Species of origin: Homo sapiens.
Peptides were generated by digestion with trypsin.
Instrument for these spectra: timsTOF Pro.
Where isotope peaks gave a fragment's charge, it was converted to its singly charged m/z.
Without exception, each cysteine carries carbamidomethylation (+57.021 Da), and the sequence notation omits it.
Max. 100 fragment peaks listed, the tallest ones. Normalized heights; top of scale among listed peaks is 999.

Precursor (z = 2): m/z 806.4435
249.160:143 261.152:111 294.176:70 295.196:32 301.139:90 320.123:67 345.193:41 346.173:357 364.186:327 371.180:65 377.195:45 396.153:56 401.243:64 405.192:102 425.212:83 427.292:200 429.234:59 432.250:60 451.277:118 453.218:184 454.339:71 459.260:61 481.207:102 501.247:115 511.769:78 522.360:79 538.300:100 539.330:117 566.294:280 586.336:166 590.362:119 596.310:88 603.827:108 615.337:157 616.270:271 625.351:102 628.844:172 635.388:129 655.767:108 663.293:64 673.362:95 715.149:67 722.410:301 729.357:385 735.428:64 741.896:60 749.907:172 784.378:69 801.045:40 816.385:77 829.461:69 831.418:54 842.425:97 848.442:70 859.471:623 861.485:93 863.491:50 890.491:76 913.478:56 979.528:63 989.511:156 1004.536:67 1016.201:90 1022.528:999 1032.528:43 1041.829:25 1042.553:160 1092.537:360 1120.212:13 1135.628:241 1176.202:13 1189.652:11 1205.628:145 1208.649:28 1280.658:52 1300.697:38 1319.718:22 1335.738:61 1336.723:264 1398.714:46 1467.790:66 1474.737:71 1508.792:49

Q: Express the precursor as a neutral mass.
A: A neutral mass of 1610.872 Da follows from (m/z − 1.00728) × 2.

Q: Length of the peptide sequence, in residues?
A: Residue count: 13.

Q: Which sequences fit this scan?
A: LYSLLYHSDIIFK
Confidence: 0.99

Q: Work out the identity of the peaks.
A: 1022.528 [y8] | 859.471 [y7] | 1092.537 [b9] | 346.173 [b3-H2O] | 364.186 [b3] | 722.410 [y6] | 1135.628 [y9] | 749.907 [y12²⁺] | 1205.628 [b10] | 249.160 [a2] | 635.388 [y5] | 590.362 [b5] | 501.247 [int(LYHS)] | 842.425 [y7-NH3] | 511.769 [y8²⁺] | 890.491 [b7] | 294.176 [y2] | 1004.536 [y8-H2O] | 1335.738 [y11] | 459.260 [b4-H2O] | 429.234 [int(SDII)] | 1300.697 [b11-H2O]

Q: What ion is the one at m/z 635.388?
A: For m/z 635.388, the assignment is y5: the last 5 residues (DIIFK), charge 1+.